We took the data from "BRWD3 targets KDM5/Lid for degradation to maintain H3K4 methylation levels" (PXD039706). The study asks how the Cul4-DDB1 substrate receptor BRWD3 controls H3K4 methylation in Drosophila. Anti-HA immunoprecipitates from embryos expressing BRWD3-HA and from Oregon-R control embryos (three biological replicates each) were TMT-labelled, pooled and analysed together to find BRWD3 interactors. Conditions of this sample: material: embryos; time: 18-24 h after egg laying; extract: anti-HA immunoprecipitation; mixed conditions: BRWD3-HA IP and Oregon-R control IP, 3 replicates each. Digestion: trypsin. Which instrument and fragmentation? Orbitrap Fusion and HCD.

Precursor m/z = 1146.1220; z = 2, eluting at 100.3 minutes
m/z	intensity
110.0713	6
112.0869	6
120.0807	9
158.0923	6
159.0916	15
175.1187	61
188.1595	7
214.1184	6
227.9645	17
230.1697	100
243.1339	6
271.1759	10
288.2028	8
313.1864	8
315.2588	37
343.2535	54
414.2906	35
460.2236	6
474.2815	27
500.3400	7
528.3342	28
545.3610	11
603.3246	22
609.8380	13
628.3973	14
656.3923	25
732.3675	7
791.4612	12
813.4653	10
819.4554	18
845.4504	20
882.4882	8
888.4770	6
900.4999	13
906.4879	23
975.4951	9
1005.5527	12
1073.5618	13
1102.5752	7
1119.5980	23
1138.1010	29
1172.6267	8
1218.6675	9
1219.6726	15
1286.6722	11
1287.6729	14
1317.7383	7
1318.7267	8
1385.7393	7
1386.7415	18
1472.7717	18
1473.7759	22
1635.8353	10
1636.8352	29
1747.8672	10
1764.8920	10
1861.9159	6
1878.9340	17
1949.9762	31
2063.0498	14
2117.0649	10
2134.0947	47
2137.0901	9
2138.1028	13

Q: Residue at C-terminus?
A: Arginine, written R.

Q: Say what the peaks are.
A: 112.0869: R-17 immonium; 158.0923: y1-17; 159.0916: W immonium; 175.1187: y1; 214.1184: int(VN); 230.1697: whole tag; 243.1339: int(EI); 271.1759: y2-17; 288.2028: y2; 313.1864: int(VNV); 315.2588: a1; 343.2535: b1; 414.2906: b2; 474.2815: y3; 500.3400: a3; 528.3342: b3; 603.3246: y4; 628.3973: a4; 656.3923: b4; 732.3675: y5; 791.4612: a5; 819.4554: b5; 845.4504: y6; 888.4770: b6-18; 906.4879: b6; 1005.5527: b7; 1073.5618: y8; 1102.5752: b8-17; 1119.5980: b8; 1172.6267: y9; 1218.6675: b9; 1286.6722: y10; 1287.6729: y10 iso1; 1317.7383: b10; 1385.7393: y11; 1472.7717: y12; 1473.7759: y12 iso1; 1635.8353: y13

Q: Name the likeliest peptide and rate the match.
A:
#1 [TMT6plex]-LANQYSVNVVEIEEWLR (probable, 90%)

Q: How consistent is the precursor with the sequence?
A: The calculated value is m/z 1146.1153, and the resulting error is +5.9 ppm.

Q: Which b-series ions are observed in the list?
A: b1, b2, b3, b4, b5, b6, b7, b8, b9 and b10.

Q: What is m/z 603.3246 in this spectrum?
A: At m/z 603.3246: y4, corresponding to the last 4 residues (EWLR), charge 1+.

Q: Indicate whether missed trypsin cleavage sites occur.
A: Missed cleavages: none.